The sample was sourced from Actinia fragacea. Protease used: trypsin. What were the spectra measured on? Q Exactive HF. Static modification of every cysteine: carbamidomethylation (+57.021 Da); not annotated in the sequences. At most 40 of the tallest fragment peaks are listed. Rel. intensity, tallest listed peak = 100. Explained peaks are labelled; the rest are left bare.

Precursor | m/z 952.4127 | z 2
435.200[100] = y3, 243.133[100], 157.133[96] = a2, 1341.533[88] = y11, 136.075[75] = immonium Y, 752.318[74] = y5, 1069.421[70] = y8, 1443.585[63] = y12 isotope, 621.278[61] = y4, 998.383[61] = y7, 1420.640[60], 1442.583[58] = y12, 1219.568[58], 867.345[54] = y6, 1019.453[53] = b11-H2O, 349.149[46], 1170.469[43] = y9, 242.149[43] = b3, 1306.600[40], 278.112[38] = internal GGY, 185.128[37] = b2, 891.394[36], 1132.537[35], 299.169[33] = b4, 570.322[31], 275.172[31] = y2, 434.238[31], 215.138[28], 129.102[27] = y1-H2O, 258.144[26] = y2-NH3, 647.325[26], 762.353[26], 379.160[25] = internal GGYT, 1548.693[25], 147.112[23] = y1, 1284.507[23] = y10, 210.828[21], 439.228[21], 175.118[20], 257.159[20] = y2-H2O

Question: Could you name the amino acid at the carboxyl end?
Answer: Lysine, symbol K.

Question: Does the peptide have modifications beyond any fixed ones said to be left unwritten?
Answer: Modifications to report: none.

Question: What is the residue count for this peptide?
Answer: A total of 17 residues.

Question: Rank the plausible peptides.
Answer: {"AIGGYTGNTAMDMWCQK": 0.99}

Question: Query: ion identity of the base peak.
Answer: The signal at m/z 435.200 corresponds to y3, namely the last 3 residues (CQK), charge 1+.

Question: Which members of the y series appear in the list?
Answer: y1, y2, y3, y4, y5, y6, y7, y8, y9, y10, y11 and y12.

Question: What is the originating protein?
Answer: Uncharacterized protein LOC116290838 (LOC116290838, A0A6P8HMD9, Actinia tenebrosa), residues 254 to 270.